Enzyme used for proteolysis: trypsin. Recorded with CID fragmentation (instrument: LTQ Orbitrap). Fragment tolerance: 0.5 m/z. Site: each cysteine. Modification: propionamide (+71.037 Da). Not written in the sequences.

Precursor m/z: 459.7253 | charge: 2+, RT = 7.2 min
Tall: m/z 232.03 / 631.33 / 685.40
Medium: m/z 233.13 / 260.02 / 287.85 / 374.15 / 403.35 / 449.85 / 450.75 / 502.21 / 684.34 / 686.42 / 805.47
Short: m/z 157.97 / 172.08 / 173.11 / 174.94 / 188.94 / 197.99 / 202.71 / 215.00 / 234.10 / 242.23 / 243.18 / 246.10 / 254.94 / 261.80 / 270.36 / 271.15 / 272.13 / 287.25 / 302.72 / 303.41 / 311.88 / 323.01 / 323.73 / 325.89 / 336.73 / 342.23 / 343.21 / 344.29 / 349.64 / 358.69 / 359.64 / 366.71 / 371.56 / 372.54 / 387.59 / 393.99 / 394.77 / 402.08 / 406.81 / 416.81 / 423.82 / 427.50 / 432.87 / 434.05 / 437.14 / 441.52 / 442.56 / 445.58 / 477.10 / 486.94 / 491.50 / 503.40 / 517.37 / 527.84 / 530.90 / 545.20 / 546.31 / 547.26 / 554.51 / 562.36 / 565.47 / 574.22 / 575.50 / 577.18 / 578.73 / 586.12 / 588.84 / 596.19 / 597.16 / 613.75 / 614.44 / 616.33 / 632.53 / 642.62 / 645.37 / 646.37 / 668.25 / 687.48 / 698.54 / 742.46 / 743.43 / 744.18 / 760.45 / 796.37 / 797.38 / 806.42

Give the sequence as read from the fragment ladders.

The precursor is at m/z 459.7253, its charge is 2+, and its neutral mass is 917.436 Da.

For the y series, read from the C-terminus and start from water plus a proton (19.018):
y1 174.94: +155.92 = R
y2 246.10: +71.16 = A
y3 303.41: +57.31 = G
y4 374.15: +70.74 = A
y5 502.21: +128.06 = K/Q
y6 631.33: +129.12 = E
y7 805.47: +174.14 = C(+71.04)
Going from the last y ion to the whole peptide (MH+): 112.97 = L/I

From a start of one proton (1.007), the b ions read from the N-terminal end:
b2 287.85: +286.84 = a gap, perhaps C(+71.04) + L/I, or M + R, or T + W
b4 545.20: +257.35 = a gap, perhaps A + W, or E + K/Q, or R + T
b5 616.33: +71.13 = A
Subtracting water and the last b ion from MH+: 284.10 = a gap, perhaps F + H, or H + M(+15.99), or K/Q + R

Matched to ICEQAGAR, 917.439 Da calc. These steps cannot tell L from I or K from Q.

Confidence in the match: almost certain
Annotated peaks:
174.94 y1
246.10 y2
303.41 y3
374.15 y4
502.21 y5
631.33 y6
805.47 y7
403.35 y7 2+
287.85 b2
545.20 b4
616.33 b5
260.02 a2
450.75 precursor-H2O 2+
503.40 y5 isotope
632.53 y6 isotope
806.42 y7 isotope